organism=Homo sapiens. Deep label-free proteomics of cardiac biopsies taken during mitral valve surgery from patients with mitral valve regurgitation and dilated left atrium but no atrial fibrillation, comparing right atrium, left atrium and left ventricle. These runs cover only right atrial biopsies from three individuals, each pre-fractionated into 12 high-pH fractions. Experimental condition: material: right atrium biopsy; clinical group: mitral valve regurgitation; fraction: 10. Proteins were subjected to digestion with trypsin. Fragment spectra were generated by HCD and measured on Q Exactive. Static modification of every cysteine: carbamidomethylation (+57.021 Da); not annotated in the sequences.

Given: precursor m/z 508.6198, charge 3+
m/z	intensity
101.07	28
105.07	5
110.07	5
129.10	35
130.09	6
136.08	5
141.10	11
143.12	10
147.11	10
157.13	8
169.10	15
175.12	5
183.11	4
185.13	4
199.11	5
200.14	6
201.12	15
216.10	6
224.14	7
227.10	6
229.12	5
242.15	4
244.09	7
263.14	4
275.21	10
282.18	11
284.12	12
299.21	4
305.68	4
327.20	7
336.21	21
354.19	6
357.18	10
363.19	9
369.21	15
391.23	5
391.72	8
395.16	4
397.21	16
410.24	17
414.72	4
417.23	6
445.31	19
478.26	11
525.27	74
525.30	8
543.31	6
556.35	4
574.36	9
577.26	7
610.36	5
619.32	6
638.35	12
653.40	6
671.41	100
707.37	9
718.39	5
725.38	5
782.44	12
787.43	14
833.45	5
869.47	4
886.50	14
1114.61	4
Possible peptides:
1. PALQDLSQPEGLKK, 99%
Monoisotopic mass: 1522.8355 Da
Bond coverage: 11 of 13
Species: Homo sapiens
Neutral mass: 1522.838 Da
Termini: one end was not made by the enzyme
Residues whose order the peaks leave open: P1-A2, G11-L12
Fragment annotation: imm Q at 101.07, y1-H2O at 129.10, y1-NH3 at 130.09, a2 at 141.10, y1 at 147.11, AL-CO internal at 157.13, b2 at 169.10, LS-H2O internal at 183.11, AL internal at 185.13, PE-CO internal at 199.11, LS internal at 201.12, SQ internal at 216.10, PE internal at 227.10, DL internal at 229.12, LQ internal at 242.15, QD internal at 244.09, y2 at 275.21, b3 at 282.18, PEG internal at 284.12, GLK internal at 299.21, y6-H2O++ at 327.20, y6++ at 336.21, LQD internal at 357.18, y7-H2O++ at 391.23, y7-NH3++ at 391.72, PEGL internal at 397.21, b4 at 410.24, y4 at 445.31, b5 at 525.27, PEGLK internal at 525.30, y5-H2O at 556.35, y5 at 574.36, a6 at 610.36, b6 at 638.35, y6-H2O at 653.40, y6 at 671.41, b7-H2O at 707.37, b7 at 725.38, y7-NH3 at 782.44, y8-NH3 at 869.47, y8 at 886.50, y10 at 1114.61